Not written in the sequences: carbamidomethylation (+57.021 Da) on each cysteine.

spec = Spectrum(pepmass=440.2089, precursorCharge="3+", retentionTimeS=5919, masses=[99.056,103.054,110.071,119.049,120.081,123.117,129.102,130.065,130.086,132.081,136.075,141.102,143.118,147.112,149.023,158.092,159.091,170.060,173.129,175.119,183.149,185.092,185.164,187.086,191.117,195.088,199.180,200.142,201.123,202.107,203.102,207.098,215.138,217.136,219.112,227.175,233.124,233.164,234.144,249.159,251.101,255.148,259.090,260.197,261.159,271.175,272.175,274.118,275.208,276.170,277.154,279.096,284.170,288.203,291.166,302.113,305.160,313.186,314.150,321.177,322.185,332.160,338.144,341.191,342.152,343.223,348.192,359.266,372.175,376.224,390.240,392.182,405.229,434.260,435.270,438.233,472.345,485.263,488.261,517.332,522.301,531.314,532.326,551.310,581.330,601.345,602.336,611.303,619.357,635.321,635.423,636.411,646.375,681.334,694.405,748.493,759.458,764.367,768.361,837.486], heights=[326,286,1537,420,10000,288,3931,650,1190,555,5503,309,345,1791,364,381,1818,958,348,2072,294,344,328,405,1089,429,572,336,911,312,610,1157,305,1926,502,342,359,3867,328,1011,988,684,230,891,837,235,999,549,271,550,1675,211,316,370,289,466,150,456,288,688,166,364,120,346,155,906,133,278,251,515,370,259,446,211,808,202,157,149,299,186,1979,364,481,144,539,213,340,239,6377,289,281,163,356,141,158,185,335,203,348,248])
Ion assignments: 147.11 y1 +K | 284.17 y2 +H | 341.19 y3 +G | 488.26 y4 +F | 635.32 y5 +F | 764.37 y6 +E | 277.15 b2 +YL | 392.18 b3 +D | 129.10 y1-H2O | 130.09 y1-NH3 | 249.16 a2 | 342.15 int FGH | 110.07 imm. H | 120.08 imm. F | 136.08 imm. Y
Peptide: YLDYEFFGHK 0.99
Formula: C65H83N13O17 | Mass error: +1.4 ppm | Share of listed intensity explained: 36% | Backbone bonds with an ion: 8 of 9 | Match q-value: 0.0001 | Order not shown by the fragments: Y1-L2

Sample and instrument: Sample organism: Schistosoma mansoni. Sample conditions: material: male head; time: adult, 45 days after mouse infection; sex: male. Proteins were proteolysed with trypsin.